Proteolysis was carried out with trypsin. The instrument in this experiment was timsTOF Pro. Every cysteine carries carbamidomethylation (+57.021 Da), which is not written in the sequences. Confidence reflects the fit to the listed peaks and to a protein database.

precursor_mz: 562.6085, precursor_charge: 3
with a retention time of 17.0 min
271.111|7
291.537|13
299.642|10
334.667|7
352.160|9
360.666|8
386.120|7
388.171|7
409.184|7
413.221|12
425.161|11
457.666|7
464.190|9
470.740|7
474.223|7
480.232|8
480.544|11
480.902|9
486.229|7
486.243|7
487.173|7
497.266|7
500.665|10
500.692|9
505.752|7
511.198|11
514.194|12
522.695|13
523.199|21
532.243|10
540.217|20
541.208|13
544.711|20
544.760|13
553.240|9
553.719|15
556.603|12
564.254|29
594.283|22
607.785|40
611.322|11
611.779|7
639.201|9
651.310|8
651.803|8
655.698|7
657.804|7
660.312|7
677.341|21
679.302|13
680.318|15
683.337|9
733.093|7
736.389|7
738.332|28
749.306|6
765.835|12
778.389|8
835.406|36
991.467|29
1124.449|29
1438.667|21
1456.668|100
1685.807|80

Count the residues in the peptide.
It has 15 residues.

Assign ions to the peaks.
564.254 -> y(5), 677.341 -> y(6) +I, 778.389 -> y(7) +T, 835.406 -> y(8) +G, 611.779 -> y(11)++ +CNI, 680.318 -> y(12)++ +H, 1456.668 -> y(13) +P, 486.229 -> y(13)+++, 738.332 -> b(6), 352.160 -> y(3)-H2O, 1438.667 -> y(13)-H2O, 360.666 -> b(6)-H2O++, 991.467 -> b(9)-H2O, 556.603 -> precursor-H2O+++, 409.184 -> internal GHVD, 679.302 -> internal PHCNIG

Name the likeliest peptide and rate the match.
TKPHCNIGTIGHVDH (99%)